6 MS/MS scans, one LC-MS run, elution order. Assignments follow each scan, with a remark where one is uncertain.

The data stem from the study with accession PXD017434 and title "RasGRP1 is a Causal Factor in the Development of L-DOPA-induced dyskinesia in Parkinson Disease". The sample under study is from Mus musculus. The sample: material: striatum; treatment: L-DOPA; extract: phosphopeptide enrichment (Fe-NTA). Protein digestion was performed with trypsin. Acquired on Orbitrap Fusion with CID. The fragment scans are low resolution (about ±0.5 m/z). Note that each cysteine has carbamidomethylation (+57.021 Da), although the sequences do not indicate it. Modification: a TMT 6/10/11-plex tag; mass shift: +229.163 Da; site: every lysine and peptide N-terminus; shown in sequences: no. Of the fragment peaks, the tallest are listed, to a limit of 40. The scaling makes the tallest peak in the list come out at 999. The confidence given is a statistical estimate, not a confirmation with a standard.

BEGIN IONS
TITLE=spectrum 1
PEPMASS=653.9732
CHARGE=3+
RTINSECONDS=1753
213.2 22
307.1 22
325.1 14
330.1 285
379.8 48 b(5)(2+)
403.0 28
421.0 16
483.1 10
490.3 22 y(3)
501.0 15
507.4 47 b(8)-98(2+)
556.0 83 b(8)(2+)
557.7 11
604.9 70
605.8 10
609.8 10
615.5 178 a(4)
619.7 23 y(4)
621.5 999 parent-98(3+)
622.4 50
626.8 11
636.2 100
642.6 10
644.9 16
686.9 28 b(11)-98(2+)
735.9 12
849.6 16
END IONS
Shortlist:
#1 GRAEDEGS(+79.97)TEEGGK (85%)
#2 another sequence or form (15%)

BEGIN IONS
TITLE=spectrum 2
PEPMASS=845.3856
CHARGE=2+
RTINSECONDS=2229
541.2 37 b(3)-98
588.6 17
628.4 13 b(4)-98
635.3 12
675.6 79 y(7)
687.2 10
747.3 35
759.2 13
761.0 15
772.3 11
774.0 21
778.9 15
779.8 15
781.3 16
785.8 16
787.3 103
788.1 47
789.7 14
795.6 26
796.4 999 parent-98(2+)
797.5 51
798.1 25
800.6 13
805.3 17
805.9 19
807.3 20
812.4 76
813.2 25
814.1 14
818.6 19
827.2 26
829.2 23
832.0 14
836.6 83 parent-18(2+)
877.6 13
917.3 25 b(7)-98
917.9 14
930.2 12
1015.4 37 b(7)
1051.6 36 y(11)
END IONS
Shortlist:
#1 QNS(+79.97)SSSDSGGSIVR (80%)
#2 QNSS(+79.97)SSDSGGSIVR (5%)
#3 another sequence or form (15%)
These differ only in where the modification sits.

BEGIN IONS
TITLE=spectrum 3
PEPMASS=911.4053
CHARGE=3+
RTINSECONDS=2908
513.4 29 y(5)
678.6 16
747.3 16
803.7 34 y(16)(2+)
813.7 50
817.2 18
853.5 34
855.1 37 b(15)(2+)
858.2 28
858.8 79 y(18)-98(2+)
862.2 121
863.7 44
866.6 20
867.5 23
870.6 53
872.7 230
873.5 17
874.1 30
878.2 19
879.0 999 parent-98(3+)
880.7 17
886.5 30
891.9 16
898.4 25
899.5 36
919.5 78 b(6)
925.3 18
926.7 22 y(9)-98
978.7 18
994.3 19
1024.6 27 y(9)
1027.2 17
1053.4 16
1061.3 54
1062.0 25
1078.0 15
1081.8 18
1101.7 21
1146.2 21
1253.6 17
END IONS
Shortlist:
#1 DSEGWDHAHGGGTGDTSRS(+79.97)PAGLR (50%)
#2 DSEGWDHAHGGGTGDTS(+79.97)RSPAGLR (5%)
#3 another sequence or form (45%)
These differ only in where the modification sits.

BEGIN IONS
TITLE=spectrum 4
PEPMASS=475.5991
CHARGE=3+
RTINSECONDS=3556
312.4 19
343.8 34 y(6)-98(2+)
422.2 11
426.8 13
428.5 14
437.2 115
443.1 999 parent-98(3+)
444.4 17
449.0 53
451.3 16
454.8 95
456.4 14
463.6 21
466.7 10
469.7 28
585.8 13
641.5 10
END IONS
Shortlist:
#1 RAPSTTLT(+79.97)LR (55%)
#2 RAPSTT(+79.97)LTLR (15%)
#3 RAPST(+79.97)TLTLR (10%)
#4 RAPS(+79.97)TTLTLR (5%)
These differ only in where the modification sits.

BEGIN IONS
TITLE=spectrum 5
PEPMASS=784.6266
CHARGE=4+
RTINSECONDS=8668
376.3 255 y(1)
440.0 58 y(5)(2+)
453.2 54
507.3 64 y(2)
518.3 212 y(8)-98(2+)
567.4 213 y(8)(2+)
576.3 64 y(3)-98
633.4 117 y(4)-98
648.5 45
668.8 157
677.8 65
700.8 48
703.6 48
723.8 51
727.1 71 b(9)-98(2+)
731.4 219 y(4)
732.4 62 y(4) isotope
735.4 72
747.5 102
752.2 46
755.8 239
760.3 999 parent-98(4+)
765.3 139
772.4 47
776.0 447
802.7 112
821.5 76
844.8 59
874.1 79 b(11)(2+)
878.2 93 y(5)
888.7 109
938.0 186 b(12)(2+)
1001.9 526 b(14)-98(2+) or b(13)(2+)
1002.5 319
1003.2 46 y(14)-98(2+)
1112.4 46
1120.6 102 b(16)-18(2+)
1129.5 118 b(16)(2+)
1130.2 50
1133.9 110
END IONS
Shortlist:
#1 TTS(+79.97)FAESCKPVQQPSAFGS(+79.97)MK (35%)
#2 T(+79.97)TSFAESCKPVQQPSAFGS(+79.97)MK (20%)
#3 TTSFAES(+79.97)CKPVQQPSAFGS(+79.97)MK (20%)
#4 TT(+79.97)SFAESCKPVQQPSAFGS(+79.97)MK (20%)
These differ only in where the modification sits.

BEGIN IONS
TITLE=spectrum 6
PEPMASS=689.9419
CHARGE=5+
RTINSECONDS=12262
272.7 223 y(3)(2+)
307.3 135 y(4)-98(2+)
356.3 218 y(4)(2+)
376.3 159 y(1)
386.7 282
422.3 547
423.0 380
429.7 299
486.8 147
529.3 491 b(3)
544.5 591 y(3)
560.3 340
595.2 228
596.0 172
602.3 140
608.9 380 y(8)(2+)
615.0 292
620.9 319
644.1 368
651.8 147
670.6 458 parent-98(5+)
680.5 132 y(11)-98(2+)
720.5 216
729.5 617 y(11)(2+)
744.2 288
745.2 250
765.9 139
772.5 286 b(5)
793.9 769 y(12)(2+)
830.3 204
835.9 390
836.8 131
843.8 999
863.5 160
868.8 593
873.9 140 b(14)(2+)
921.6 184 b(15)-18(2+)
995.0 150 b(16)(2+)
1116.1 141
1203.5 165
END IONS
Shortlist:
#1 SLVQDAPLSDCTETIEGLAEQTFS(+79.97)PAK (90%)